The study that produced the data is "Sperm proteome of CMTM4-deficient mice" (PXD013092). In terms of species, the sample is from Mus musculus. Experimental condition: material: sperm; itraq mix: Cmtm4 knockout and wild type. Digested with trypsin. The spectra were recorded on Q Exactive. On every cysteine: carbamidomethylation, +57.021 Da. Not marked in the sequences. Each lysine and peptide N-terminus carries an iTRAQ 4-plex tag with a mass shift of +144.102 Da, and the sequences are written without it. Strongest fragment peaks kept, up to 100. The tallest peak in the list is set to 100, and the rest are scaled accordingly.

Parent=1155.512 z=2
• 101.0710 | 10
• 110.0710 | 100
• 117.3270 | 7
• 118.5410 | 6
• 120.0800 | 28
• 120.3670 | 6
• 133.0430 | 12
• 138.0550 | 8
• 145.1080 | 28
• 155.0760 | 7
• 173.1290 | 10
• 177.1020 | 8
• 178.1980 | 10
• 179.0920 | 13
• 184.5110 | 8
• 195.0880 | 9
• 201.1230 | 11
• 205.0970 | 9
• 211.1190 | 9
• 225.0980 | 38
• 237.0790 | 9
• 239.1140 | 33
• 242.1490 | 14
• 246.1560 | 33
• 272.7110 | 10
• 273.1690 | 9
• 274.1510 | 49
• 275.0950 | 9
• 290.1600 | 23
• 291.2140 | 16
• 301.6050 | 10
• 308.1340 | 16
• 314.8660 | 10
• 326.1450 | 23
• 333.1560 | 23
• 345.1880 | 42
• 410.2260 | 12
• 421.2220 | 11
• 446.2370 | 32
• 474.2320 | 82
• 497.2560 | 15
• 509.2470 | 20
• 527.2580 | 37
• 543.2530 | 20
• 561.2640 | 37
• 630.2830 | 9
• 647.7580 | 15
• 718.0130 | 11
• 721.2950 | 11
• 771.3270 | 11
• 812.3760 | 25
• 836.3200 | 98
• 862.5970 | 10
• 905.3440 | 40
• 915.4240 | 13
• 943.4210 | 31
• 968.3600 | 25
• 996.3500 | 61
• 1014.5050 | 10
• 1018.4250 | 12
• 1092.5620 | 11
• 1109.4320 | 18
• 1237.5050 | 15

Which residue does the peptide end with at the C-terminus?
G = glycine.

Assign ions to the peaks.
[(527.26, "y6"), (274.15, "b1 +E"), (345.19, "b2 +A"), (474.23, "b3 +E"), (561.26, "b4 +S"), (721.30, "b5 +C"), (836.32, "b6 +D"), (996.35, "b7 +C"), (1109.43, "b8 +L"), (1237.51, "b9 +Q"), (509.25, "y6-18"), (543.25, "b4-18"), (246.16, "a1"), (446.24, "a3"), (968.36, "a7"), (173.13, "internal SL-28"), (177.10, "internal GF-28"), (201.12, "internal SL"), (205.10, "internal GF"), (211.12, "internal TH-28"), (225.10, "internal HS"), (239.11, "internal TH"), (242.15, "internal LQ"), (308.13, "internal THS-18"), (326.15, "internal THS"), (333.16, "internal QGF"), (101.07, "Imm-Q"), (110.07, "Imm-H"), (120.08, "Imm-F"), (133.04, "Imm-C(cam)"), (145.11, "cleaved tag")]

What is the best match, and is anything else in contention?
EAESCDCLQGFQLTHSLGGG
Estimated probability: 0.99

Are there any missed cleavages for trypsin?
Count: 0.

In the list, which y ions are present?
y6.